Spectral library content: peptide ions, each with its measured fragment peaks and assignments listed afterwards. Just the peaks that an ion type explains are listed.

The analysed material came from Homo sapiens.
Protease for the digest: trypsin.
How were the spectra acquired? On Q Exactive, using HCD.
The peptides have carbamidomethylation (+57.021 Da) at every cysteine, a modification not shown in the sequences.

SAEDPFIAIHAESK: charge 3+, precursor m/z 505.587
110.071	216	Imm-H
120.080	316	Imm-F
129.102	121	y1-18
130.086	61	y1-17
131.081	999	a2
147.112	104	y1
159.076	481	b2
173.091	77	y3-18^2
185.091	88	int DP-28
199.071	75	int ES-18
201.086	101	int AE
209.103	119	y4-17^2
213.086	100	int DP
216.134	47	y2-18
217.081	50	int ES
217.133	518	int PF-28
227.065	102	int ED-18
233.164	66	int FI-28
234.144	192	y2
245.076	112	int ED
245.127	375	int PF
251.149	39	int IH
261.158	48	int FI
270.107	47	b3-18
286.143	52	y5^2
288.118	51	b3
316.113	50	int AED
320.133	57	int HAE-18
322.186	161	int AIH
338.144	84	int HAE
345.176	62	y3-18
358.211	103	int PFI
360.153	128	int DPF
363.186	49	y3
393.223	95	int AIHA
429.248	87	int PFIA
434.223	202	y4
451.230	45	int IHAE
553.275	47	y5-18
556.807	107	y10^2
571.282	336	y5
684.364	156	y6
737.391	43	y7-18
755.401	522	y7
868.483	336	y8
1015.553	151	y9
1112.597	45	y10
Certainty: secure

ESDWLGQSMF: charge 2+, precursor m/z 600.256
84.044	157	Imm-E-18
86.097	691	Imm-L/I
88.040	82	Imm-D
101.071	112	Imm-Q
102.055	102	a1
104.053	485	Imm-M
120.081	999	Imm-F
143.117	67	int LG-28
159.091	652	Imm-W
166.086	602	y1
171.111	106	int LG
186.086	176	int GQ
189.086	80	a2
191.084	249	int SM-28
199.071	97	b2-18
219.079	147	int SM
255.107	132	int GQS-18
272.173	73	int WL-28
273.118	140	int GQS
297.125	85	y2
300.169	108	int WL
302.111	128	int DW
314.097	98	b3-18
332.108	133	b3
490.188	111	a4
500.171	164	b4-18
518.182	70	b4
613.258	67	b5-18
631.275	102	b5
688.286	65	b6
Certainty: secure